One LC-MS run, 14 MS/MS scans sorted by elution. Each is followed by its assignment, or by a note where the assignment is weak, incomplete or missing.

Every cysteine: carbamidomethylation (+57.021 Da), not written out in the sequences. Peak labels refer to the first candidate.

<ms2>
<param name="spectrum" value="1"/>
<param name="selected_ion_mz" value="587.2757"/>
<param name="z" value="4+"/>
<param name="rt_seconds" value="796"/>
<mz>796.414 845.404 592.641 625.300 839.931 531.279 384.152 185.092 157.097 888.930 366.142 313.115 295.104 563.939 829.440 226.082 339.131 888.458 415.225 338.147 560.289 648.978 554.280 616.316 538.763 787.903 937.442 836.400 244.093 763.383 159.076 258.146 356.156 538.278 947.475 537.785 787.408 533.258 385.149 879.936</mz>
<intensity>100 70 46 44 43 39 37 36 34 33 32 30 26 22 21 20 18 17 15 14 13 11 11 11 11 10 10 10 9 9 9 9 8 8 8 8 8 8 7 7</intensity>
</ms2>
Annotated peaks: 533.258 [y4]; 829.440 [y7]; 415.225 [y7^2]; 845.404 [y15^2]; 563.939 [y15^3]; 937.442 [y17^2]; 625.300 [y17^3]; 648.978 [y18^3]; 244.093 [b2]; 258.146 [y2-NH3]; 796.414 [y15-H3PO4^2]; 836.400 [y15-H2O^2]; 839.931 [y16-H3PO4^2]; 888.458 [y17-H3PO4^2]; 226.082 [b2-H2O]; 313.115 [b3-H2O]; 384.152 [b4-H2O]; 157.097 [PS-CO internal]; 159.076 [SA internal]; 185.092 [PS internal]
Likeliest peptide: ENSAAPSPGRPQSAS[Phospho]PAKEEQK
Posterior probability: 65%
Runners-up: ENSAAPSPGRPQS[Phospho]ASPAKEEQK, probability 25%
Neutral mass: 2345.074 Da

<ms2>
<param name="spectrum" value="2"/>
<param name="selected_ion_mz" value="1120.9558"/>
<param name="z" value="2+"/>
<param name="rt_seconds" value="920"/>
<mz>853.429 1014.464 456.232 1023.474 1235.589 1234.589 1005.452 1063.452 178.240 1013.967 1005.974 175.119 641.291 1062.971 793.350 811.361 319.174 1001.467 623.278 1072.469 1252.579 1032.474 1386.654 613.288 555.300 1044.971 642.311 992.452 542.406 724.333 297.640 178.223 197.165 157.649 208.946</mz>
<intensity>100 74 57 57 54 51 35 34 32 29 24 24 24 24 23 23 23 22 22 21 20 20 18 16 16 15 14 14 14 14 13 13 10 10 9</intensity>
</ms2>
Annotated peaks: 175.119 [y1]; 319.174 [y3]; 456.232 [y4]; 555.300 [y5]; 853.429 [y8]; 641.291 [b6]; 1234.589 [y12-H3PO4]; 623.278 [b6-H2O]; 724.333 [b7-H2O]; 811.361 [b8-H3PO4]; 1235.589 [y12-H3PO4 13C]
Likeliest peptide: DSLSTHTS[Phospho]PSQS[Phospho]PNSVHGSR
Posterior probability: 60%
Runners-up: DSLSTHTS[Phospho]PS[Phospho]QSPNSVHGSR, probability 15%; DSLSTHT[Phospho]SPSQS[Phospho]PNSVHGSR, probability 10%
Neutral mass: 2239.897 Da

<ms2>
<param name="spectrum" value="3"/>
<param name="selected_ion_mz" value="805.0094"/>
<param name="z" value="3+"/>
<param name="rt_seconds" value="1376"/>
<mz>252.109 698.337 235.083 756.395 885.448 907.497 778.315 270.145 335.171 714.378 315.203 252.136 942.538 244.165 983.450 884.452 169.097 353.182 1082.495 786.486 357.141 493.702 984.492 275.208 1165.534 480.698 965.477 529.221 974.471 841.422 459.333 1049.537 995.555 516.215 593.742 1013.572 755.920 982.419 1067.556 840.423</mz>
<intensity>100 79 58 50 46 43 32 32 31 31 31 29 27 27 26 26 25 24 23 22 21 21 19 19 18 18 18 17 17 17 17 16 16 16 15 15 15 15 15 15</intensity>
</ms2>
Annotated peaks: 275.208 [y2]; 459.333 [y4]; 786.486 [y9]; 252.109 [b2]; 942.538 [y11-H3PO4]; 1013.572 [y12-H3PO4]; 235.083 [b2-NH3]; 778.315 [b8-H3PO4]; 357.141 [PGSD internal]
Likeliest peptide: NHPGSDTS[Phospho]PEAEASS[Phospho]GGGGVALKK
Posterior probability: 45%
Runners-up: NHPGSDTS[Phospho]PEAEAS[Phospho]SGGGGVALKK, probability 15%; NHPGS[Phospho]DTSPEAEASS[Phospho]GGGGVALKK, probability 10%; NHPGSDT[Phospho]SPEAEASS[Phospho]GGGGVALKK, probability 5%
Neutral mass: 2412.006 Da

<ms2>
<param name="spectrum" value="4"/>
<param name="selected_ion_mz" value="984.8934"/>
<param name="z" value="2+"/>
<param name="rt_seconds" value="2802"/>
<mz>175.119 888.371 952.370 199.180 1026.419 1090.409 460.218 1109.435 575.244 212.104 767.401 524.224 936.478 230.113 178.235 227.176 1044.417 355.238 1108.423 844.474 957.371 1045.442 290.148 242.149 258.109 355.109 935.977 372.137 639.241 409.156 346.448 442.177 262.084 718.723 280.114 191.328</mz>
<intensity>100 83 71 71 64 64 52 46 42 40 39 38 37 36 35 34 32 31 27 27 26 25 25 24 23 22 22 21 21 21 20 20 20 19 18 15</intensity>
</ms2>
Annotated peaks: 175.119 [y1]; 290.148 [y2]; 639.241 [y5]; 952.370 [y8]; 227.176 [b2]; 355.238 [b3]; 460.218 [y4-CH4SO]; 575.244 [y5-CH4SO]; 888.371 [y8-CH4SO]; 1108.423 [y10-H3PO4]; 199.180 [a2]; 409.156 [TCF internal]
Likeliest peptide: LLQTCFSS[Phospho]PTDDSM[Oxidation]DR
Posterior probability: 65%
Runners-up: LLQTCFS[Phospho]SPTDDSM[Oxidation]DR, probability 20%
Neutral mass: 1967.772 Da

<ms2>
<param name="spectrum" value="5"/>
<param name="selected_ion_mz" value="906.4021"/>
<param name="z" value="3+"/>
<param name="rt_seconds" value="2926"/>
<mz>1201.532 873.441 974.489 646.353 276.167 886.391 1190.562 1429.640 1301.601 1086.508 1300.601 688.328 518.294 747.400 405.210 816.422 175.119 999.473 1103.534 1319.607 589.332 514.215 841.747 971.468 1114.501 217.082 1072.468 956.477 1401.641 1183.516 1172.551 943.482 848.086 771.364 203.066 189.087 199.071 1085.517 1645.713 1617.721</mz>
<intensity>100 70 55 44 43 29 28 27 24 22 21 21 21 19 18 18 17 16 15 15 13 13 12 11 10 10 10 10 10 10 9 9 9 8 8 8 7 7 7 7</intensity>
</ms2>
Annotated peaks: 175.119 [y1]; 276.167 [y2]; 405.210 [y3]; 518.294 [y4]; 589.332 [y5]; 646.353 [y6]; 747.400 [y7]; 1072.468 [y10]; 203.066 [b2]; 688.328 [b6]; 1086.508 [b10]; 1201.532 [b11]; 1300.601 [b12]; 1429.640 [b13]; 1645.713 [b15]; 816.422 [y8-H3PO4]; 873.441 [y9-H3PO4]; 974.489 [y10-H3PO4]; 1103.534 [y11-H3PO4]; 1190.562 [y12-H3PO4]; 1319.607 [y13-H3PO4]; 514.215 [b5-H2O]; 1183.516 [b11-H2O]; 1401.641 [a13]; 1617.721 [a15]; 189.087 [SE-CO internal]; 199.071 [SE-H2O internal]; 217.082 [SE internal]; 1301.601 [b12 13C]
Likeliest peptide: SDISERPSVDDVESETGS[Phospho]TGALETR
Posterior probability: 98%
Runners-up: none
Precursor error: +4.9 ppm
Neutral mass: 2716.184 Da

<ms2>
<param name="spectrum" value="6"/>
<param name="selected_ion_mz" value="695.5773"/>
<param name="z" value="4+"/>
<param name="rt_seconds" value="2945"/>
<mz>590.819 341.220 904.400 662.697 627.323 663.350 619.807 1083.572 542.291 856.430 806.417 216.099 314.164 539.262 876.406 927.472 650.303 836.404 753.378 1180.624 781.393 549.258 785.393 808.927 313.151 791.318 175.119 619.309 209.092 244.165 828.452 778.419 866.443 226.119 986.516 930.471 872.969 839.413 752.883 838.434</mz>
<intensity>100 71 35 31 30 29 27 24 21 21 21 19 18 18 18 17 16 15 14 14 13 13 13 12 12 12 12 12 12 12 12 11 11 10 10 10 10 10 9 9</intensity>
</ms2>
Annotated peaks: 175.119 [y1]; 627.323 [y6]; 314.164 [y6^2]; 785.393 [y8]; 856.430 [y9]; 927.472 [y10]; 752.883 [y15^2]; 781.393 [y16^2]; 209.092 [b2]; 839.413 [y9-NH3]; 753.378 [y15^2 13C]
Likeliest peptide: [Gln->pyro-Glu]-QPS[Phospho]QPTTSQSLGQLQAHAASAPGSNPR
Posterior probability: 20%
Runners-up: [Gln->pyro-Glu]-QPSQPTTS[Phospho]QSLGQLQAHAASAPGSNPR, probability 20%; [Gln->pyro-Glu]-QPSQPTTSQS[Phospho]LGQLQAHAASAPGSNPR, probability 20%; [Gln->pyro-Glu]-QPSQPT[Phospho]TSQSLGQLQAHAASAPGSNPR, probability 15%
Neutral mass: 2778.280 Da

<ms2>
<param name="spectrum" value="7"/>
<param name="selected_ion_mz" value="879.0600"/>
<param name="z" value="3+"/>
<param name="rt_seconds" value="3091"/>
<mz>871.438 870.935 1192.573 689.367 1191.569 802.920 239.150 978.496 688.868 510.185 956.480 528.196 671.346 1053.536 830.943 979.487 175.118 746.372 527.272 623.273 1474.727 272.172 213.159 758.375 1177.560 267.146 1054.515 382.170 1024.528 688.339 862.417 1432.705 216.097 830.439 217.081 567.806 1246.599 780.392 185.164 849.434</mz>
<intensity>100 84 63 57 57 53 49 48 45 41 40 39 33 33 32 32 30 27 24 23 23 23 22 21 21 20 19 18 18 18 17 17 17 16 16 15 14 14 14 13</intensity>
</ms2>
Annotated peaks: 175.118 [y1]; 272.172 [y2]; 671.346 [y6]; 758.375 [y7]; 956.480 [y9]; 1053.536 [y10]; 527.272 [y10^2]; 528.196 [b5]; 510.185 [b5-H2O]; 623.273 [b6-H2O]
Likeliest peptide: [Gln->pyro-Glu]-QAEDTISNASSQLSS[Phospho]PPTSPQSSPR
Posterior probability: 55%
Runners-up: [Gln->pyro-Glu]-QAEDTISNASSQLS[Phospho]SPPTSPQSSPR, probability 25%; [Gln->pyro-Glu]-QAEDTISNASS[Phospho]QLSSPPTSPQSSPR, probability 5%; [Gln->pyro-Glu]-QAEDTISNAS[Phospho]SQLSSPPTSPQSSPR, probability 5%
Neutral mass: 2634.158 Da

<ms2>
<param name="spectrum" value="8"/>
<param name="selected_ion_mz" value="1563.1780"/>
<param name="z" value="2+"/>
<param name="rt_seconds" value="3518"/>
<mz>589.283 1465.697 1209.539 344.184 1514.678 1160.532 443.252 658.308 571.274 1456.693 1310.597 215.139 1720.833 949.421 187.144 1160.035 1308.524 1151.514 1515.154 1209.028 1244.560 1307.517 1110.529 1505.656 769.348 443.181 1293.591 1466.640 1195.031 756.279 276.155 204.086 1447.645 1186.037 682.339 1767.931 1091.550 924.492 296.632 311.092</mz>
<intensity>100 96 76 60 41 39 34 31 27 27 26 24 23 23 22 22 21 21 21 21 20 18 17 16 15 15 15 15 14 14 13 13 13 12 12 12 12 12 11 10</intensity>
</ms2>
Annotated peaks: 276.155 [y2]; 589.283 [y5]; 756.279 [y6]; 1307.517 [y10]; 1209.028 [y22^2]; 215.139 [b2]; 344.184 [b3]; 443.252 [b4]; 571.274 [y5-H2O]; 658.308 [y6-H3PO4]; 949.421 [y8-H3PO4]; 1209.539 [y10-H3PO4]; 1310.597 [y11-H3PO4]; 1447.645 [y12-H3PO4]; 1160.035 [y22-H3PO4^2]; 1720.833 [b18-H3PO4]; 187.144 [a2]; 1160.532 [y22-H3PO4^2 13C]; 1308.524 [y10 13C]
Likeliest peptide: TLEVVS[Phospho]PSQSVTGSAGHTPYYQS[Phospho]PTDEK
Posterior probability: 80%
Runners-up: none
Neutral mass: 3124.341 Da

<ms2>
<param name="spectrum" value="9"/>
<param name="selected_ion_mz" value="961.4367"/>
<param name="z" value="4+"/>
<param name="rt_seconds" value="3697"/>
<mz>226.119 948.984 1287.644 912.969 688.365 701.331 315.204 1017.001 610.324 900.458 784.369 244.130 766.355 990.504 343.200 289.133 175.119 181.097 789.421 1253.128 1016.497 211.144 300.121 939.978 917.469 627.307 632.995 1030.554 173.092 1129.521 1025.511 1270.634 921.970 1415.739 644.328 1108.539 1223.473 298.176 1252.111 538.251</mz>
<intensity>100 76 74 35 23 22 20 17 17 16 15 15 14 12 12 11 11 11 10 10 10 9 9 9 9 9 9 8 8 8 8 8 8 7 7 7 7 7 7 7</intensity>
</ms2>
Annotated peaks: 175.119 [y1]; 688.365 [y6]; 789.421 [y7]; 917.469 [y8]; 1030.554 [y9]; 1287.644 [y11]; 644.328 [y11^2]; 1415.739 [y12]; 900.458 [y16^2]; 948.984 [y17^2]; 632.995 [y17^3]; 173.092 [b2]; 244.130 [b3]; 343.200 [b4]; 1270.634 [y11-NH3]; 939.978 [y17-H2O^2]; 990.504 [y18-H3PO4^2]; 226.119 [b3-H2O]; 1025.511 [b10-H3PO4]; 315.204 [a4]; 289.133 [CK internal]; 298.176 [TPV internal]; 610.324 [PPEGTK internal]
Likeliest peptide: ATAVPDS[Phospho]LCKTPEDIST[Phospho]PPEGTKPCLQTPVTSER
Posterior probability: 35%
Runners-up: ATAVPDSLCKT[Phospho]PEDIST[Phospho]PPEGTKPCLQTPVTSER, probability 35%; ATAVPDSLCKTPEDIS[Phospho]T[Phospho]PPEGTKPCLQTPVTSER, probability 5%
Neutral mass: 3841.718 Da

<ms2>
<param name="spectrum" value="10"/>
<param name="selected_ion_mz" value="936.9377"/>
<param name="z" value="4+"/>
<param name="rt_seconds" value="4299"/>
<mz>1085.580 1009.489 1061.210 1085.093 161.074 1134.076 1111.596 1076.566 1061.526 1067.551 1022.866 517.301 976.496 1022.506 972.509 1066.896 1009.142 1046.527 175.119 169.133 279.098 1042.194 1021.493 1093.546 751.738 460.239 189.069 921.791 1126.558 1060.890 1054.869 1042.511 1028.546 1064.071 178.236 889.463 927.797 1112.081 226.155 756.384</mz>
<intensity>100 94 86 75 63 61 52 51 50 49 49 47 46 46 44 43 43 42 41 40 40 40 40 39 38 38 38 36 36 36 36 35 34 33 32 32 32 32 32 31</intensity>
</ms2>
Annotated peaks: 175.119 [y1]; 517.301 [y9^2]; 1021.493 [y20^2]; 1134.076 [y22^2]; 756.384 [y22^3]; 921.791 [y26^3]; 1009.142 [y28^3]; 1093.546 [y31^3]; 189.069 [b2]; 972.509 [y20-H3PO4^2]; 1085.093 [y22-H3PO4^2]; 161.074 [a2]
Likeliest peptide: GMYDGPVFDLTTT[Phospho]PKGGTPAGSTRGS[Phospho]PTRPNPPVR
Posterior probability: 10%
Runners-up: GMYDGPVFDLT[Phospho]TTPKGGTPAGSTRGS[Phospho]PTRPNPPVR, probability 10%; GMYDGPVFDLTTT[Phospho]PKGGT[Phospho]PAGSTRGSPTRPNPPVR, probability 10%; GMYDGPVFDLT[Phospho]TTPKGGT[Phospho]PAGSTRGSPTRPNPPVR, probability 5%
Neutral mass: 3743.722 Da

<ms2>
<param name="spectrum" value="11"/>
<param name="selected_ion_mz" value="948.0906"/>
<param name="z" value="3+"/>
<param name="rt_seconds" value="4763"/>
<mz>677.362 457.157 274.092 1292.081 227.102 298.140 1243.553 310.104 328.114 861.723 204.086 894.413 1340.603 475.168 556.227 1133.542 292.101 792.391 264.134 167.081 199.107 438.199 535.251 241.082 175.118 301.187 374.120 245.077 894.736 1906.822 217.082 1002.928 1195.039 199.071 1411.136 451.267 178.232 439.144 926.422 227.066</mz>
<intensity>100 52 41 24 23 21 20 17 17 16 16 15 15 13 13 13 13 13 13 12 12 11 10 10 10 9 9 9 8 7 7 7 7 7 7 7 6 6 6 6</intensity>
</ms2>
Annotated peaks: 301.187 [y3]; 1133.542 [y11]
Likeliest peptide: GYSY[Phospho]FTGSSPPLSPSTPSESPTFSPGK
Posterior probability: 15%
Runners-up: GY[Phospho]SYFTGSSPPLSPSTPSESPTFSPGK, probability 15%; GYSYFTGSSPPLS[Phospho]PSTPSESPTFSPGK, probability 5%; GYSYFTGSSPPLSPST[Phospho]PSESPTFSPGK, probability 5%
Neutral mass: 2841.250 Da

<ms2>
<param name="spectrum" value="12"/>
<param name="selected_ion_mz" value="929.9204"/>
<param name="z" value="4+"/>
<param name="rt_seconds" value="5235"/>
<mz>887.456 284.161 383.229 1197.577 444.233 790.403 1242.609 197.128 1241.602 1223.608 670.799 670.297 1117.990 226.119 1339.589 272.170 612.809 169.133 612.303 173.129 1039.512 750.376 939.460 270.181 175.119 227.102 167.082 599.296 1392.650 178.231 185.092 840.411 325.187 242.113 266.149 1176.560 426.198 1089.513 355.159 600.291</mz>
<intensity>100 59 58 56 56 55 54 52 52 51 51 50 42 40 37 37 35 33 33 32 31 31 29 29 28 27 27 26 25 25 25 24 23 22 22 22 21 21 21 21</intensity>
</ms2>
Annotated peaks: 175.119 [y1]; 790.403 [y8]; 887.456 [y9]; 444.233 [y9^2]; 1339.589 [y13]; 670.297 [y13^2]; 1176.560 [y23^2]; 270.181 [b3]; 1241.602 [y13-H3PO4]; 266.149 [SPV-H2O internal]; 284.161 [SPV internal]; 383.229 [SPVV internal]; 670.799 [y13^2 13C]; 1242.609 [y13-H3PO4 13C]
Likeliest peptide: VGLVEDS[Phospho]PSTAGDGDDSPVVSLTVPSTS[Phospho]PPSSSGLSR
Posterior probability: 15%
Runners-up: VGLVEDSPSTAGDGDDS[Phospho]PVVSLTVPSTS[Phospho]PPSSSGLSR, probability 10%; VGLVEDS[Phospho]PSTAGDGDDSPVVSLTVPS[Phospho]TSPPSSSGLSR, probability 5%
Neutral mass: 3715.652 Da

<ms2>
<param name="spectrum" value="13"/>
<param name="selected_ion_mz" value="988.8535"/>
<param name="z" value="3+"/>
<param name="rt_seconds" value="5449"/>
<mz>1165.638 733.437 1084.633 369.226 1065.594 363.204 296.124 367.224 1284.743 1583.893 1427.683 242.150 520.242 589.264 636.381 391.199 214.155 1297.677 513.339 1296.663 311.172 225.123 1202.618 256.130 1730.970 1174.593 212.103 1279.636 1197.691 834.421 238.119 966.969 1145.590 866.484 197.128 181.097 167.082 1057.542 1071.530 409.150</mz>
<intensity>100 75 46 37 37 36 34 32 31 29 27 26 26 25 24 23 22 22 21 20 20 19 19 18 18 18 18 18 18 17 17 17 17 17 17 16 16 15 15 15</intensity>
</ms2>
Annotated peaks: 513.339 [y5]; 1084.633 [y10]; 1284.743 [y12]; 1583.893 [y15]; 1730.970 [y16]; 1065.594 [y20^2]; 1165.638 [y22^2]; 242.150 [b2]; 409.150 [b3]; 225.123 [b2-NH3]; 311.172 [b3-H3PO4]; 214.155 [a2]
Likeliest peptide: QLS[Phospho]PESLGTLQFGELSLGKEEKGPLVK
Posterior probability: 90%
Runners-up: none
Precursor error: +4.4 ppm
Neutral mass: 2963.539 Da

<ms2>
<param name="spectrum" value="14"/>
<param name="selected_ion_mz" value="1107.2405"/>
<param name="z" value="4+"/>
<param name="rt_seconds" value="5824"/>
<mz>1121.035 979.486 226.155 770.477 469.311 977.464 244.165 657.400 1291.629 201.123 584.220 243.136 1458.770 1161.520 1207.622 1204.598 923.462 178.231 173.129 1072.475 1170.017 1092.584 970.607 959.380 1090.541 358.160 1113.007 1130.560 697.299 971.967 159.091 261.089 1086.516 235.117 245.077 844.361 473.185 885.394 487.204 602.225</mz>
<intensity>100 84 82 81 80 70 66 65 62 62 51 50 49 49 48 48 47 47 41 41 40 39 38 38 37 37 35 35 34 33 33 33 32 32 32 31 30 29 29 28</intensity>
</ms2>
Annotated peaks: 244.165 [y2]; 469.311 [y4]; 657.400 [y6]; 770.477 [y7]; 970.607 [y9]; 1458.770 [y13]; 1170.017 [y21^2]; 358.160 [b3]; 487.204 [b4]; 602.225 [b5]; 959.380 [b8]; 1072.475 [b9]; 226.155 [y2-H2O]; 1121.035 [y21-H3PO4^2]; 1161.520 [y21-NH3^2]; 584.220 [b5-H2O]; 697.299 [b6-H2O]; 201.123 [a2]; 243.136 [EL internal]; 245.077 [ED internal]; 261.089 [EM internal]; 473.185 [VEED internal]
Likeliest peptide: EVEEDLDELYDSLEMYNPSDS[Phospho]GPEMEETESILSTPKPK
Posterior probability: 55%
Runners-up: EVEEDLDELYDSLEMYNPS[Phospho]DSGPEMEETESILSTPKPK, probability 30%
Neutral mass: 4424.933 Da

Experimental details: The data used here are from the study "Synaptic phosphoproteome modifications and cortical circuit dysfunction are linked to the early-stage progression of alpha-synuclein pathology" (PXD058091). Sample source (organism): Mus musculus. Conditions of this sample: strain: C57; material: sensorimotor cortex homogenate; treatment: monomeric alpha-synuclein (control); time: 3 months post-injection; extract: phosphopeptide enrichment (PolyMAC). Protein digestion was performed with trypsin. Acquisition: HCD on Orbitrap Fusion Lumos.